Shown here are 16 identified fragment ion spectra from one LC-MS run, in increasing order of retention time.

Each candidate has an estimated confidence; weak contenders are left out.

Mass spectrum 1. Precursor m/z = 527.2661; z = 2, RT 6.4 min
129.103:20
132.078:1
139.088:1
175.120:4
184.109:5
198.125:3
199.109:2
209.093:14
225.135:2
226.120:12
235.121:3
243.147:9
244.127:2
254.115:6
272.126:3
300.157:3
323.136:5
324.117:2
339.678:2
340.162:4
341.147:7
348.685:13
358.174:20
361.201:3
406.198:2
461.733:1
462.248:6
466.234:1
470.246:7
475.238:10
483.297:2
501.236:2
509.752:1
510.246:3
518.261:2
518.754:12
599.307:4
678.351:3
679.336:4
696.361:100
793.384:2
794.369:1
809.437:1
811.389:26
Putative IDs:
- NKDPHTWR [99%]
Elemental formula: C46H68N16O13 | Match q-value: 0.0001 | From protein: Cobalt-precorrin-5B C(1)-methyltransferase (cbiD, A0A8S0WZD1) | Position in protein: 4-11 | Order taken from the database: none
Fragment assignments: 175.120 [y1], 361.201 [y2], 462.248 [y3], 599.307 [y4], 300.157 [y4^2], 696.361 [y5], 348.685 [y5^2], 811.389 [y6], 406.198 [y6^2], 470.246 [y7^2], 243.147 [b2], 358.174 [b3], 678.351 [y5-18], 679.336 [y5-17], 339.678 [y5-18^2], 793.384 [y6-18], 794.369 [y6-17], 461.733 [y7-17^2], 225.135 [b2-18], 226.120 [b2-17], 340.162 [b3-18], 341.147 [b3-17], 518.261 [parent-18^2], 518.754 [parent-17^2], 235.121 [internal PH]

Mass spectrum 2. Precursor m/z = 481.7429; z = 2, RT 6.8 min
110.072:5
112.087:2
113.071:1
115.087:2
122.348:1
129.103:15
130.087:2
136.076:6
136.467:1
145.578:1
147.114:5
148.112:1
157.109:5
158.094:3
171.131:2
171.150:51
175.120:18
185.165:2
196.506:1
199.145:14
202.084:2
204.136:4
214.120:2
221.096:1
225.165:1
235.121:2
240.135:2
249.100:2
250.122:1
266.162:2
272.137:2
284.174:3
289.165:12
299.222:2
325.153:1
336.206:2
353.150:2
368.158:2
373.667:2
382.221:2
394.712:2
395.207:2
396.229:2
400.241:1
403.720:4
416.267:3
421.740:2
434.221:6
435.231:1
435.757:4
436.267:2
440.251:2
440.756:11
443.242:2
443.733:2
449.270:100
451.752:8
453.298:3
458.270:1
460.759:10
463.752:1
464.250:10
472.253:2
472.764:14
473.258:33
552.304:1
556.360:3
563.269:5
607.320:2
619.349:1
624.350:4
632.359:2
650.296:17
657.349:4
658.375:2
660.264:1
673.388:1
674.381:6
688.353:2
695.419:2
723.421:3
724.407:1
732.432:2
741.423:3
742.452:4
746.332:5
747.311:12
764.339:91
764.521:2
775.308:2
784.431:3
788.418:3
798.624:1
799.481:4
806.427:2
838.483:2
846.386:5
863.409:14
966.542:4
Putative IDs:
- VVNSEQMR [99%]
Elemental formula: C38H67N13O14S | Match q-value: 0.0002 | From protein: Bifunctional NAD(P)H-hydrate repair enzyme (nnrE, A0A8S0Y2D9) | Position in protein: 3-10 | Order taken from the database: Q6-M7
Fragment assignments: 175.120 [y1], 434.221 [y3], 563.269 [y4], 650.296 [y5], 764.339 [y6], 863.409 [y7], 199.145 [b2], 157.109 [y1-18], 158.094 [y1-17], 746.332 [y6-18], 747.311 [y6-17], 373.667 [y6-18^2], 846.386 [y7-17], 171.150 [a2], 112.087 [immonium R-17]

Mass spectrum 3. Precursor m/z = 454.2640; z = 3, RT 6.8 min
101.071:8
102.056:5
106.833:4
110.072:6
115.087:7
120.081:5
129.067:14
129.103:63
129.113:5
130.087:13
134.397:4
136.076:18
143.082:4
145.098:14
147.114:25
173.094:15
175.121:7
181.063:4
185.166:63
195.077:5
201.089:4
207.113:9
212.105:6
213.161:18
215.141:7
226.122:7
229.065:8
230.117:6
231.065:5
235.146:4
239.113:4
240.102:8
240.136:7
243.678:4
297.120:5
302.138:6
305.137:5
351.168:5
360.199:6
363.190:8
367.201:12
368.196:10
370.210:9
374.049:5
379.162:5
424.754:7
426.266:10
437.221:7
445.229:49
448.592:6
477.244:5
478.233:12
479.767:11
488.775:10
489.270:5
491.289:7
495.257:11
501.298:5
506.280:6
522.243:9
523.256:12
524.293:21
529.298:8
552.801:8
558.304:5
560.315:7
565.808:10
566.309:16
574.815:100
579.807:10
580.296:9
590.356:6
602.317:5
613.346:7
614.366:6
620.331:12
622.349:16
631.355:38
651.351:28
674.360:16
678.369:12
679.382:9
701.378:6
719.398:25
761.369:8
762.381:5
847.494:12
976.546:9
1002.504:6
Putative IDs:
- VLTAEKVEKTDK [99%]
Elemental formula: C59H105N15O21 | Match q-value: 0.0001 | From protein: Methionine--tRNA ligase (metG, A0A8S0WVU4) | Position in protein: 620-631 | Order taken from the database: T10-D11
Fragment assignments: 147.114 [y1], 363.190 [y3], 491.289 [y4], 620.331 [y5], 719.398 [y6], 360.199 [y6^2], 847.494 [y7], 976.546 [y8], 488.775 [y8^2], 524.293 [y9^2], 574.815 [y10^2], 631.355 [y11^2], 213.161 [b2], 129.103 [y1-18], 130.087 [y1-17], 173.094 [y3-18^2], 602.317 [y5-18], 701.378 [y6-18], 479.767 [y8-18^2], 565.808 [y10-18^2], 566.309 [y10-17^2], 622.349 [y11-18^2], 185.166 [a2], 448.592 [parent-17^3], 201.089 [internal AE], 215.141 [internal LT], 302.138 [internal TAE], 102.056 [immonium E]

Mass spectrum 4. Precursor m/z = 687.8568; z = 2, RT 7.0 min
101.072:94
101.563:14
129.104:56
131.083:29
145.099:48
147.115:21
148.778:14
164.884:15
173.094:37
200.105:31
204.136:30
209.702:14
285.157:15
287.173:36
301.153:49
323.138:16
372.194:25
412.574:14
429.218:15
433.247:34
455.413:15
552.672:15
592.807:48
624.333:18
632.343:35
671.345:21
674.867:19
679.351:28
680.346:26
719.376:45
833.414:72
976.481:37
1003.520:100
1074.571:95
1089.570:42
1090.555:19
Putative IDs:
- TAQAGLNSAQTQGK [99%]
Elemental formula: C55H95N19O22 | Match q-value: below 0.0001 | Order taken from the database: T1-A2, A9-Q10, T11-Q12
Fragment assignments: 147.115 [y1], 204.136 [y2], 433.247 [y4], 632.343 [y6], 719.376 [y7], 833.414 [y8], 1003.520 [y10], 1074.571 [y11], 173.094 [b2], 301.153 [b3], 372.194 [b4], 429.218 [b5], 129.104 [y1-18], 592.807 [y12-18^2], 145.099 [a2], 679.351 [parent-17^2], 200.105 [internal AQ], 285.157 [internal GLN], 101.072 [immonium Q]

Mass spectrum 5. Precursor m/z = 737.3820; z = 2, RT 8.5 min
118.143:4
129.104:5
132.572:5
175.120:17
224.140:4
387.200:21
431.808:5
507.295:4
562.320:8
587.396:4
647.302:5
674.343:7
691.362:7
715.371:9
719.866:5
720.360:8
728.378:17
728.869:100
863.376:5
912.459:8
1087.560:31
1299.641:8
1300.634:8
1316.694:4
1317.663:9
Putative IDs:
- RTEPVAEEMGKAR [90%]
Elemental formula: C60H104N20O21S | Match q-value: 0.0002 | From protein: Dihydrolipoyl dehydrogenase (DEACI_0206, A0A8S0Y4F7) | Position in protein: 174-186 | Order taken from the database: T2-E3, P4-E7, M9-A12
Fragment assignments: 175.120 [y1], 562.320 [y5], 691.362 [y6], 1087.560 [y10], 1317.663 [y12], 387.200 [b3], 912.459 [b8], 1299.641 [b12], 674.343 [y6-17], 1300.634 [y12-17], 728.378 [parent-18^2], 728.869 [parent-17^2]

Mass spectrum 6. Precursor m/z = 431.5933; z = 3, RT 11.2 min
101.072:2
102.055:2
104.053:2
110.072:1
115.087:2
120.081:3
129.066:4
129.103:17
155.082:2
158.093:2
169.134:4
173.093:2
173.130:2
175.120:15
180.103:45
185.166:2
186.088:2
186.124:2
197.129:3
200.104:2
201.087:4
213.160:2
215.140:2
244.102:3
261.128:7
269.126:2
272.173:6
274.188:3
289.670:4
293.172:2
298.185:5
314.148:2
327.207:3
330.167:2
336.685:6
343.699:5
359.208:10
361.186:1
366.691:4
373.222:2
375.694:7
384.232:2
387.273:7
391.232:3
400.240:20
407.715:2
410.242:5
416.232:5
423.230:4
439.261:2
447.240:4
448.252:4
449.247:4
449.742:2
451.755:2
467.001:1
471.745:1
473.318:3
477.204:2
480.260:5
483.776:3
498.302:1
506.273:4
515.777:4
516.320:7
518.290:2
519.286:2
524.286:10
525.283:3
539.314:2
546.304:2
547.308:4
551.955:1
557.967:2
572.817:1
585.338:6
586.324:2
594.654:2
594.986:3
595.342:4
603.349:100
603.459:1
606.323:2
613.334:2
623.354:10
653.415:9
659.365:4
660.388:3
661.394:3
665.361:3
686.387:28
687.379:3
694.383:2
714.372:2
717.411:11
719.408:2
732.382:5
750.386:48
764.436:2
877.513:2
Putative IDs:
- SKTVLVFAKGDK [90%]
Elemental formula: C59H101N15O17 | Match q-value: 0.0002 | From protein: Large ribosomal subunit protein uL1 (rplA, A0A8S0X3I8) | Position in protein: 72-83 | Order taken from the database: S1-K2, T3-V4, A8-G10, D11-K12
Fragment assignments: 518.290 [y5], 665.361 [y6], 764.436 [y7], 877.513 [y8], 439.261 [y8^2], 539.314 [y10^2], 516.320 [b10^2], 129.103 [y1-18], 120.081 [immonium F]
Probable second peptide in the scan: IM(ox)SELVR (2+, m/z 432.24): 175.120 [y1], 261.128 [b2], 274.188 [y2], 387.273 [y3], 477.204 [b4], 603.349 [y5], 750.386 [y6]

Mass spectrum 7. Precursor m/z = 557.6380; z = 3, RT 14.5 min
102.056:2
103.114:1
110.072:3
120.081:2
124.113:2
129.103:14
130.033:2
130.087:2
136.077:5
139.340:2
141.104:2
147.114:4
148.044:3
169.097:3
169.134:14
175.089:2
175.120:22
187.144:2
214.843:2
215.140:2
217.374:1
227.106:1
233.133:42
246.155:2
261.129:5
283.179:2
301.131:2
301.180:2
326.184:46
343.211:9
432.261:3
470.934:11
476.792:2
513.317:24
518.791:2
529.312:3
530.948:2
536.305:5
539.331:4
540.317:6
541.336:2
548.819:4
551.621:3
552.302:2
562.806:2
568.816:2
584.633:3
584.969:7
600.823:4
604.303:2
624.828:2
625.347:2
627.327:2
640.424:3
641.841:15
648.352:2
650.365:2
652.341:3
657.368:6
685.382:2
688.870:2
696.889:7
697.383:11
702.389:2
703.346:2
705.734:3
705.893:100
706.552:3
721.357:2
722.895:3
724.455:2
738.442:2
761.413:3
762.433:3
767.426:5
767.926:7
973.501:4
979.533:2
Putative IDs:
- M(ox)IPLARPDITDREK [99%]
Elemental formula: C71H123N21O23S | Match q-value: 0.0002 | From protein: DegT/DnrJ/EryC1/StrS aminotransferase family (DEACI_2080, A0A8S0W5I1) | Position in protein: 1-14 | Order taken from the database: A5-R6, P7-D8, I9-D11, R12-E13
Fragment assignments: 147.114 [y1], 432.261 [y3], 761.413 [y6], 973.501 [y8], 600.823 [y10^2], 657.368 [y11^2], 705.893 [y12^2], 470.934 [y12^3], 762.433 [y13^2], 261.129 [b2], 129.103 [y1-18], 130.087 [y1-17], 696.889 [y12-18^2], 697.383 [y12-17^2], 233.133 [a2], 536.305 [parent-64^3], 187.144 [internal IT-28], 215.140 [internal IT], 650.365 [internal PLARPD], 102.056 [immonium E]

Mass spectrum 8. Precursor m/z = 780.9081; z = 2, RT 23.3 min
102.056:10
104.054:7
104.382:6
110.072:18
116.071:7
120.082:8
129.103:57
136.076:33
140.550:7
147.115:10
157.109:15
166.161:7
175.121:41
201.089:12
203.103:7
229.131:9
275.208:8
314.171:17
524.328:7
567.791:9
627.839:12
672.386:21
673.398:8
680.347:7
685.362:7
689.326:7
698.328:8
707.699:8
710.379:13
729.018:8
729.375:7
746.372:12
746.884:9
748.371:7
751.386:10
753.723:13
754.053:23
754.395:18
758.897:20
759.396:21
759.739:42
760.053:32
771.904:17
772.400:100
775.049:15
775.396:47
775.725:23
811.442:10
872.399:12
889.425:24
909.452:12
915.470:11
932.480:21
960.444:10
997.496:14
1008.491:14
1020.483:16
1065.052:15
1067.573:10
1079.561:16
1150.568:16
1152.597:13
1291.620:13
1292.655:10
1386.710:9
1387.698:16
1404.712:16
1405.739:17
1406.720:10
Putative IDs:
- RITAVMPYYGYAR [90%]
Elemental formula: C72H109N19O18S | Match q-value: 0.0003 | From protein: Ribose-phosphate pyrophosphokinase (prs, A0A8S0WE65) | Position in protein: 86-98 | Order taken from the database: T3-V5, P7-G10, Y11-A12
Fragment assignments: 175.121 [y1], 889.425 [y7], 1020.483 [y8], 1291.620 [y11], 1404.712 [y12], 672.386 [b6], 1152.597 [b10], 1386.710 [b12], 157.109 [y1-18], 229.131 [y2-17], 872.399 [y7-17], 1387.698 [y12-17], 524.328 [b5-17], 915.470 [b8-17], 567.791 [b10-18^2], 771.904 [parent-18^2], 772.400 [parent-17^2], 104.054 [immonium M], 136.076 [immonium Y]

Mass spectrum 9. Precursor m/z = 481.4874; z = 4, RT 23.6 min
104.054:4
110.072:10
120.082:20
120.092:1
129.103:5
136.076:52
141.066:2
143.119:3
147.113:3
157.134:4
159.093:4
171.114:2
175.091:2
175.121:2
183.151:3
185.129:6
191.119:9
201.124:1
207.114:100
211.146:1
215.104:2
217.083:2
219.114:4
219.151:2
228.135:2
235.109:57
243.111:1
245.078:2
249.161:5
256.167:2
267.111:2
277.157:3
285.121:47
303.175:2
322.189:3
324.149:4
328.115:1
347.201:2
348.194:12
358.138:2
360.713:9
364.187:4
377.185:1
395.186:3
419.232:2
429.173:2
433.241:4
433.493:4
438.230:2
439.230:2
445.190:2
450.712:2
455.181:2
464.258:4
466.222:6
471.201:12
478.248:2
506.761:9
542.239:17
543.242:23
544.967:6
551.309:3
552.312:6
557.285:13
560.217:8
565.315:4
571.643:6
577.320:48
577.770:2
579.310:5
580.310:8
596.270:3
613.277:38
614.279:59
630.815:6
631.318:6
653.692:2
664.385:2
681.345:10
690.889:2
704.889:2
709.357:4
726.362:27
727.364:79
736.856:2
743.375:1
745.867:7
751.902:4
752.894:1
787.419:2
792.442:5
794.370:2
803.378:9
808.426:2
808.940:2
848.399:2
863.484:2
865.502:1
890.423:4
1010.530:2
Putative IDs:
- AFVDETFTGFDRGAHPR [90%]
Elemental formula: C86H123N25O26 | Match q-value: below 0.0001 | From protein: 2,3-bisphosphoglycerate-independent phosphoglycerate mutase (gpmI, A0A8S0X310) | Position in protein: 284-300 | Order taken from the database: A1-F2, R12-P16
Fragment assignments: 175.121 [y1], 347.201 [y6^2], 808.426 [y7], 478.248 [y8^2], 506.761 [y9^2], 557.285 [y10^2], 630.815 [y11^2], 681.345 [y12^2], 745.867 [y13^2], 803.378 [y14^2], 219.114 [b2], 736.856 [y13-18^2], 794.370 [y14-18^2], 191.119 [a2], 110.072 [immonium H], 120.082 [immonium F], 631.318 [y11^2 13C]
Probable second peptide in the scan: AYLAAWHE (2+, m/z 480.74): 235.109 [b2], 285.121 [y2], 348.194 [b3], 419.232 [b4], 471.201 [y3], 542.239 [y4], 613.277 [y5], 726.362 [y6]

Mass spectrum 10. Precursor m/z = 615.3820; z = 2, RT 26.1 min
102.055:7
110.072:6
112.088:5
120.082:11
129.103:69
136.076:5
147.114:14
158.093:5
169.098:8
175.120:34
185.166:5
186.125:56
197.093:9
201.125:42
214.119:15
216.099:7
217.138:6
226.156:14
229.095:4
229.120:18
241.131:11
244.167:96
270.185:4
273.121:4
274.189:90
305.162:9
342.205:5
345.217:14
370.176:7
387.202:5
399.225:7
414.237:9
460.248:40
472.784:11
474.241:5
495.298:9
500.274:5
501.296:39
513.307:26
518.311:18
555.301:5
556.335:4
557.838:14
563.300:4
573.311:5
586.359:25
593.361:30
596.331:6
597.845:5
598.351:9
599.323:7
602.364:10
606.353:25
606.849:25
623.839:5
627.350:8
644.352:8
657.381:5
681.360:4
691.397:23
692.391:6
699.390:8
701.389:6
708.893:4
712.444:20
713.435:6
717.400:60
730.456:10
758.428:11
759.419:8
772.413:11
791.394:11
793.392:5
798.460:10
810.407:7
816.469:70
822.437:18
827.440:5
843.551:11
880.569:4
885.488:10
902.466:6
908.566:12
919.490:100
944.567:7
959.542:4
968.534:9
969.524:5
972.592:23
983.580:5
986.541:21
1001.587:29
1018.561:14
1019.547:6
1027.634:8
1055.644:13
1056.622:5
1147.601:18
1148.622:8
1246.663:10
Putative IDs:
- TRELLVPVFR [90%]
Elemental formula: C57H96N16O14 | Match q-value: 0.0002 | From protein: Nicotinate phosphoribosyltransferase (DEACI_0507, A0A8S0Y237) | Position in protein: 401-410 | Order taken from the database: T1-R2, L5-V6, P7-V8
Fragment assignments: 175.120 [y1], 518.311 [y4], 730.456 [y6], 843.551 [y7], 972.592 [y8], 387.202 [b3], 712.444 [b6], 908.566 [b8], 1055.644 [b9], 158.093 [y1-17], 305.162 [y2-17], 713.435 [y6-17], 556.335 [y9-17^2], 241.131 [b2-17], 370.176 [b3-17], 880.569 [a8], 1027.634 [a9], 102.055 [immonium E], 112.088 [immonium R-17], 120.082 [immonium F]
Probable second peptide in the scan: DLGKVMGALTPK (2+, m/z 615.35): 147.114 [y1], 229.120 [b2], 244.167 [y2], 345.217 [y3], 414.237 [b4], 513.307 [b5], 586.359 [y6], 644.352 [b6], 717.400 [y7], 772.413 [b8], 816.469 [y8], 885.488 [b9], 944.567 [y9], 986.541 [b10], 1001.587 [y10]

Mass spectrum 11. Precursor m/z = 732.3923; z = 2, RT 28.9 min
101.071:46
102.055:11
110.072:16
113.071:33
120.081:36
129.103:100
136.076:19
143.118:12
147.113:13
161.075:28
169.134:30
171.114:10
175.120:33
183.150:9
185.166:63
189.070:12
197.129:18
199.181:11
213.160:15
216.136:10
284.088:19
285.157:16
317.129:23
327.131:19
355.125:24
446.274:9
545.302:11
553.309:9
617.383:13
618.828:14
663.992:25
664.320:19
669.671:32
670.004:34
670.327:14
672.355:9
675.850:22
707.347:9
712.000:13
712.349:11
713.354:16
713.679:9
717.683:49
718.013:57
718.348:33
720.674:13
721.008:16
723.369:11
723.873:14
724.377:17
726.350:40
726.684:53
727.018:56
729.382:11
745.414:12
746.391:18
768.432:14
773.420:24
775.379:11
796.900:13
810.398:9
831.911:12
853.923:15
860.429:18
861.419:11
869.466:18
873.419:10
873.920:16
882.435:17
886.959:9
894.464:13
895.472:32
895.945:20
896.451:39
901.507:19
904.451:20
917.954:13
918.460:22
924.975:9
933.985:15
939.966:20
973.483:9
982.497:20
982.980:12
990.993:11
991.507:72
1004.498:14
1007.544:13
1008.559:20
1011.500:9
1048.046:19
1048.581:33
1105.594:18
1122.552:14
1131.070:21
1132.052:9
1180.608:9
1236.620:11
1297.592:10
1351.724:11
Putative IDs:
- INGMFKDIGEALR [90%]
Elemental formula: C64H106N18O19S | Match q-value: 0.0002 | From protein: Dihydropteroate synthase, DHPS (DEACI_1300, A0A8S0XC08) | Position in protein: 8-20 | Order taken from the database: D7-I8, G9-L12
Fragment assignments: 175.120 [y1], 545.302 [y5], 773.420 [y7], 901.507 [y8], 1048.581 [y9], 618.828 [y11^2], 675.850 [y12^2], 285.157 [b3], 723.873 [parent-17^2], 102.055 [immonium E], 120.081 [immonium F], 724.377 [parent-17^2 13C]

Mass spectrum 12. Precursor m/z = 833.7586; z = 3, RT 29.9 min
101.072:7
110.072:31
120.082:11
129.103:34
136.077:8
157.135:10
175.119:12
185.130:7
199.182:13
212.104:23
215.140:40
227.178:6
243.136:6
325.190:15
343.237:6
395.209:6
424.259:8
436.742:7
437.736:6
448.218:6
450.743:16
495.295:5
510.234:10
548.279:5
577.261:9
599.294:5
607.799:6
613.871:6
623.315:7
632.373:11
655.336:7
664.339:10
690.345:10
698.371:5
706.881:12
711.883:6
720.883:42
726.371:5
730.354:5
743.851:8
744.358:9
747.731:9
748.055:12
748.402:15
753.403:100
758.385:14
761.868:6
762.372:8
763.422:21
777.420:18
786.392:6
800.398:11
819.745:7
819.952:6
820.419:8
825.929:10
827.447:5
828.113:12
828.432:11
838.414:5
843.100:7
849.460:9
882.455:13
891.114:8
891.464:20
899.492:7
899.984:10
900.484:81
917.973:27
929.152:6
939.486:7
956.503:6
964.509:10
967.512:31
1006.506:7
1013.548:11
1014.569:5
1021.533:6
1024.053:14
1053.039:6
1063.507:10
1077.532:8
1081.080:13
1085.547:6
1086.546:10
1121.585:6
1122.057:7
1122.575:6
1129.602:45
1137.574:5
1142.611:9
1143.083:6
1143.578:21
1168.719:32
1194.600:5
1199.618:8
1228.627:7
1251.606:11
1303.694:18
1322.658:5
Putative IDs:
- SAVHDIGSAKDFEELPLLEGESR [99%]
Elemental formula: C108H171N29O39 | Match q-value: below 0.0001 | From protein: Threonylcarbamoyladenosine tRNA methylthiotransferase MtaB (DEACI_1268, A0A8S0X7Q8) | Position in protein: 142-164 | Order taken from the database: S1-H4, G7-A9, K10-F12, P16-L17, G20-S22
Fragment assignments: 175.119 [y1], 448.218 [y4], 577.261 [y5], 690.345 [y6], 900.484 [y8], 450.743 [y8^2], 1013.548 [y9], 1142.611 [y10], 1053.039 [y19^2], 395.209 [b4], 510.234 [b5], 623.315 [b6], 838.414 [b9], 1228.627 [b12], 743.851 [b14^2], 800.398 [b15^2], 786.392 [y7-17], 882.455 [y8-18], 758.385 [y13-18^2], 1063.507 [b11-18], 110.072 [immonium H], 120.082 [immonium F], 744.358 [b14^2 13C]

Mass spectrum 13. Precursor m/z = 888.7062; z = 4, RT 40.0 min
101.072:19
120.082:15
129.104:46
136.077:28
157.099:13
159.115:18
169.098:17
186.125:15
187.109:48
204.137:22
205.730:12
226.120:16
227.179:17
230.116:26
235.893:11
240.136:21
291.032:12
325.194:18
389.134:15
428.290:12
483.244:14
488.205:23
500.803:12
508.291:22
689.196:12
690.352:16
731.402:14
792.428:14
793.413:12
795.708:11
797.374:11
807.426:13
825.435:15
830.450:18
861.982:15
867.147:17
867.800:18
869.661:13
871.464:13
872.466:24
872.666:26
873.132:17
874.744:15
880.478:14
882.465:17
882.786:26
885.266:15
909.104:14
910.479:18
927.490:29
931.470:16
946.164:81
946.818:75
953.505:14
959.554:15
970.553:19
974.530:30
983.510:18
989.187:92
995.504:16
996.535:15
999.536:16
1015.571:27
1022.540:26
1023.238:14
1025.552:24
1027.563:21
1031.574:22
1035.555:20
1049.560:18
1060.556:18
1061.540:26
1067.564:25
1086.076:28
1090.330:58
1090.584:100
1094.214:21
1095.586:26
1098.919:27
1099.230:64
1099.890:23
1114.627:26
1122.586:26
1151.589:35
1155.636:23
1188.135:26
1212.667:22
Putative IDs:
- VSADDVEGYQLGQEIKADVFQSGDRIDVVGVSR [90%]
Elemental formula: C152H243N43O55 | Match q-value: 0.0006 | From protein: Large ribosomal subunit protein uL3 (rplC, A0A8S0WWA4) | Position in protein: 85-117 | Order taken from the database: A3-D4, G8-L11, G12-Q13, E14-I15, A17-D24, R25-I26, D27-R33
Fragment assignments: 731.402 [y7], 500.803 [y9^2], 910.479 [y17^2], 974.530 [y18^2], 1095.586 [y20^2], 1188.135 [y22^2], 792.428 [y22^3], 946.164 [y26^3], 989.187 [y27^3], 1060.556 [y29^3], 1122.586 [y31^3], 1151.589 [y32^3], 187.109 [b2], 488.205 [b5], 1155.636 [y11-17], 1022.540 [y19-17^2], 169.098 [b2-18], 240.136 [b3-18], 159.115 [a2], 389.134 [internal SADD], 101.072 [immonium Q], 120.082 [immonium F], 136.077 [immonium Y]

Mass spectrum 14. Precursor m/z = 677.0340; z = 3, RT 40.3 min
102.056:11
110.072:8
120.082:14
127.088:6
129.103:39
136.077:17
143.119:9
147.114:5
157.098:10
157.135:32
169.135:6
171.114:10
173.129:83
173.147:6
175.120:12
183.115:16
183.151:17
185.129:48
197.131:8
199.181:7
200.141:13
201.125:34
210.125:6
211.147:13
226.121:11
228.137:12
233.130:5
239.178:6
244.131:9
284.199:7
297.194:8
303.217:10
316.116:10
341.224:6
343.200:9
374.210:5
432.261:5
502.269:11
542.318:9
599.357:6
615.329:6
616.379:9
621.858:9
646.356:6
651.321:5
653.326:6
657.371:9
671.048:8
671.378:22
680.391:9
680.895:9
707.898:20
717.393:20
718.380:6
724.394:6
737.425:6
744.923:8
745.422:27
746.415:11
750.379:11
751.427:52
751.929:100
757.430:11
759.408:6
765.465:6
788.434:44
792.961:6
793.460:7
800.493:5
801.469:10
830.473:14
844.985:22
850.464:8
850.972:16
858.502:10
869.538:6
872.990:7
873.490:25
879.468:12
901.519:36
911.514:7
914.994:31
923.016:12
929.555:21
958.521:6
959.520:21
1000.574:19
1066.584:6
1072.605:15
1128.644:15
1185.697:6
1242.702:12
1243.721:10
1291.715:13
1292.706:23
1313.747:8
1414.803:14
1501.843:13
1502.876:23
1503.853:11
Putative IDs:
- TVEDAVTAGLIELGVEREK [99%]
Elemental formula: C87H149N23O32 | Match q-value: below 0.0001 | From protein: RNA-binding protein KhpB (khpB, A0A8S0W1S5) | Position in protein: 10-28 | Order taken from the database: T1-V2, G14-E16, R17-E18
Fragment assignments: 147.114 [y1], 432.261 [y3], 717.393 [y6], 830.473 [y7], 959.520 [y8], 1072.605 [y9], 1185.697 [y10], 1242.702 [y11], 621.858 [y11^2], 1313.747 [y12], 657.371 [y12^2], 1414.803 [y13], 707.898 [y13^2], 757.430 [y14^2], 792.961 [y15^2], 850.464 [y16^2], 914.994 [y17^2], 201.125 [b2], 129.103 [y1-18], 183.115 [b2-18], 173.129 [a2], 316.116 [internal EDA], 343.200 [internal AVTA], 102.056 [immonium E], 793.460 [y15^2 13C], 850.972 [y16^2 13C]
Probable second peptide in the scan: IAVGSVPIYQAAIEAIEKR (3+, m/z 676.73): 175.120 [y1], 185.129 [b2], 284.199 [b3], 303.217 [y2], 616.379 [y5], 745.422 [y6], 858.502 [y7], 1128.644 [y10], 1291.715 [y11], 1501.843 [y13]

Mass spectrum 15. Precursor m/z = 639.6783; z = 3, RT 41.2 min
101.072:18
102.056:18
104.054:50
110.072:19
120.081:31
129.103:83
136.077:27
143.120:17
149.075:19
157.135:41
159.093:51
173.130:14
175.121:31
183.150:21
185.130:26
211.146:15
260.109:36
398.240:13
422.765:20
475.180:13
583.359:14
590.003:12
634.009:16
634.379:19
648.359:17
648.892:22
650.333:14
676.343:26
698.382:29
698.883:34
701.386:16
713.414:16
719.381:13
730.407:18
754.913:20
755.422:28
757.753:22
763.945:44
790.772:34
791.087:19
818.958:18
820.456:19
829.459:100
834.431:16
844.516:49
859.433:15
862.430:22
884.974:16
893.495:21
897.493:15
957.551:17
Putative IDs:
- MQMTEGIANRIAELIAR [90%]
Elemental formula: C80H141N25O25S2 | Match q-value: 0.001 | From protein: Methyl-accepting chemotaxis protein (MCP) signalling domain (DEACI_0168, A0A8S0Y064) | Position in protein: 1-17 | Order taken from the database: G6-A16
Fragment assignments: 175.121 [y1], 648.892 [y12^2], 713.414 [y13^2], 763.945 [y14^2], 829.459 [y15^2], 893.495 [y16^2], 260.109 [b2], 583.359 [y5-18], 820.456 [y15-18^2], 884.974 [y16-17^2], 634.009 [parent-17^3], 101.072 [immonium Q], 102.056 [immonium E], 104.054 [immonium M]

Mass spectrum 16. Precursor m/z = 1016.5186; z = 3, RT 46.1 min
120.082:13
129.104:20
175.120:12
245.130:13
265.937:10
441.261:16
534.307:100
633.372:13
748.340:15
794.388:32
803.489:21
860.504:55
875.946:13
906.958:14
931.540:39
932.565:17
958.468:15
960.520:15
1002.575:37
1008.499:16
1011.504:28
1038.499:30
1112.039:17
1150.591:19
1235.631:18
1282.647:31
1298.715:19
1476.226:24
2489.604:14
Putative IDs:
- KTSFQAMPFPVFM(ox)QELM(ox)AAGGLVPYVR [90%]
Elemental formula: C140H215N33O37S3 | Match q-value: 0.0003 | From protein: 3-isopropylmalate dehydratase small subunit (leuD, A0A8S0W3G7) | Position in protein: 130-156 | Order taken from the database: K1-M7, P8-F9, P10-M17, G21-L22, P24-V26
Fragment assignments: 175.120 [y1], 534.307 [y4], 633.372 [y5], 803.489 [y7], 860.504 [y8], 931.540 [y9], 1002.575 [y10], 794.388 [b7], 1038.499 [b9], 245.130 [internal PF], 748.340 [internal PVFM(ox)QE], 120.082 [immonium F]

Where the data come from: The specimen is from Acididesulfobacillus acetoxydans. Acididesulfobacillus acetoxydans, an acidophilic sulfate reducer, was grown with nitrate or sulfate as electron acceptor to find enzymes of dissimilatory nitrate reduction to ammonium. Comparative proteomics of four biological replicates per condition was performed. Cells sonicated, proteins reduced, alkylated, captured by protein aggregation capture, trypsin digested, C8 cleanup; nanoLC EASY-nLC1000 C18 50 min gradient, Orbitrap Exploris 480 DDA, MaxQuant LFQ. Sample conditions: strain: DSM 29876; material: cells; medium: anoxic basal medium with glycerol and yeast extract; time: mid-exponential phase; treatment: sulfate as electron acceptor (20 mM sulfate). For digestion, trypsin was used. Fragment spectra were generated by HCD and measured on Orbitrap Exploris 480.